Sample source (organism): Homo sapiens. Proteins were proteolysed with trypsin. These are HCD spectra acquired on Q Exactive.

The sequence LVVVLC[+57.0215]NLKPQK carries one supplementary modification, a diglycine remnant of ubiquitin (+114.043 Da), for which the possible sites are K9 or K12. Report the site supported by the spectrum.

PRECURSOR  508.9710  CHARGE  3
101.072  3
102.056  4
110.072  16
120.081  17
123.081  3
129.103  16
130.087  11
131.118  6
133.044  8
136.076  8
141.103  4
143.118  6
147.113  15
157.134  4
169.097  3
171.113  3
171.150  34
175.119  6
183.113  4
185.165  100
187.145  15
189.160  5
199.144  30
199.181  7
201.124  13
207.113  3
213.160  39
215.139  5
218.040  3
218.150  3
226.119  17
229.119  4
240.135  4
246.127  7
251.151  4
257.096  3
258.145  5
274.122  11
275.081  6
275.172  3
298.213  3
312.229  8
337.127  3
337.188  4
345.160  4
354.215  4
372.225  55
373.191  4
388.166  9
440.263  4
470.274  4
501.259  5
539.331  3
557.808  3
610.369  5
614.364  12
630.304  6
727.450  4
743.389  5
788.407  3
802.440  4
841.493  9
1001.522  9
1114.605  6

The site that agrees with y1 at 147.113, y2 at 275.172 and y3 at 372.225 is K9 and not K12. The peptide is LVVVLC[+57.0215]NLK[+114.0429]PQK, with the modification on K9.

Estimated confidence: almost certain, 99%
Ions assigned: imm(Q) at 101.072; y1-H2O at 129.103; y1-NH3 at 130.087; imm(C(cam)) at 133.044; y1 at 147.113; VV-CO internal at 171.150; a2 at 185.165; VV internal at 199.144; b2 at 213.160; PQ internal at 226.119; LC[+57.0215]-CO internal at 246.127; y2-NH3 at 258.145; LC[+57.0215] internal at 274.122; C[+57.0215]N internal at 275.081; y2 at 275.172; VVV internal at 298.213; b3 at 312.229; y3-H2O at 354.215; y3 at 372.225; VLC[+57.0215] internal at 373.191; LC[+57.0215]N internal at 388.166; NLK[+114.0429] internal at 470.274; y8^2+ at 557.808; y4 at 614.364; C[+57.0215]NLK[+114.0429] internal at 630.304; y5 at 727.450; y6 at 841.493; y7 at 1001.522; y8 at 1114.605